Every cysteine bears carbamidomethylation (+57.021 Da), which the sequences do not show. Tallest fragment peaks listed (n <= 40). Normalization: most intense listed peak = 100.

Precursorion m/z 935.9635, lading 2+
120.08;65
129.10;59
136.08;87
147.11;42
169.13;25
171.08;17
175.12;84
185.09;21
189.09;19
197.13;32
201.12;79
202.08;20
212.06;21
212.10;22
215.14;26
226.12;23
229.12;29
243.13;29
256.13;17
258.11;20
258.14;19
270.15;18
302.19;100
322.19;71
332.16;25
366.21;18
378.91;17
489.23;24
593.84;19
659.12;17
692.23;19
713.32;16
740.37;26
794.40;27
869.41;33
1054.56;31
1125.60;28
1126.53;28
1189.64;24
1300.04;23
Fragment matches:
m/z 147.11: y1
m/z 794.40: y7
m/z 1054.56: y9
m/z 1125.60: y10
m/z 189.09: b2
m/z 489.23: b5
m/z 129.10: y1-H2O
m/z 171.08: b2-H2O
m/z 258.11: b3-H2O
m/z 120.08: Imm-F
Best match: TSSNVEQAFLTM(+15.99)ASQIK, 90%
Modifications: oxidation on M12
Calculated monoisotopic mass: 1869.9142 Da
Precursor error: -1.0 ppm
Share of listed intensity explained: 25%
Backbone bonds with an ion: 6 of 16
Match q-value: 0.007

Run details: Organism: Phaeodactylum tricornutum. Conditions of this sample: strain: Pt1 CCMP2561; material: cells; time: 7 days. The enzyme used for digestion was trypsin. Mass spectrometer Q Exactive HF, fragmentation HCD.